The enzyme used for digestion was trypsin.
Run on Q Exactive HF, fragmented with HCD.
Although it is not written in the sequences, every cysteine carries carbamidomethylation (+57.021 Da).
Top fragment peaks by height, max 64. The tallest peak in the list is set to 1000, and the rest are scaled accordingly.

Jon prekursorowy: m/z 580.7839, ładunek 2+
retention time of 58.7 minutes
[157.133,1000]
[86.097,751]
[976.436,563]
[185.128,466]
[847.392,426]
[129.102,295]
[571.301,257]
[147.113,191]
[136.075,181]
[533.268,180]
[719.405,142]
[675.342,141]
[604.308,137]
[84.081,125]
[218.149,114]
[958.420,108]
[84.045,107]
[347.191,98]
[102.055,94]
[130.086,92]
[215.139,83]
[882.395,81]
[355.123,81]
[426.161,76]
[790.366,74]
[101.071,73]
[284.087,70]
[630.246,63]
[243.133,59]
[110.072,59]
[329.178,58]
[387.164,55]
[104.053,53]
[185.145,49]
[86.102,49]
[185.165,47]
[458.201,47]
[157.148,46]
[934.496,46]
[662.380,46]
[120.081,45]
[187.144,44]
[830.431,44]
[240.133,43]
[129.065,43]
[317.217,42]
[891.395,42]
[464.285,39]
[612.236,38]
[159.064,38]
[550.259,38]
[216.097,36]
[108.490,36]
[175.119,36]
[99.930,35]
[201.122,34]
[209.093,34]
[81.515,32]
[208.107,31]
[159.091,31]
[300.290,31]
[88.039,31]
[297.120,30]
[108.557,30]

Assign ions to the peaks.
immonium E-H2O (84.05); immonium K-NH3 (84.08); immonium L/I (86.10); immonium D (88.04); immonium E (102.06); y_1-H2O (129.10); y_1-NH3 (130.09); y_1 (147.11); a_2 (157.13); immonium W (159.09); b_2 (185.13); y_2-NH3 (201.12); internal LE-CO (215.14); y_2 (218.15); internal LE (243.13); y_3-H2O (329.18); y_3 (347.19); internal AWE (387.16); internal AAWE (458.20); y_4 (533.27); y_5 (604.31); y_6 (675.34); y_7 (790.37); y_8 (847.39); y_9-H2O (958.42); y_9 (976.44)

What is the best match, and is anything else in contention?
ALEGDAAWEAK - almost certain

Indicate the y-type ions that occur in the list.
y1, y2, y3, y4, y5, y6, y7, y8 and y9.

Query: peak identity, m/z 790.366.
mz=790.366; ion=y_7; description=the last 7 residues (DAAWEAK), charge 1+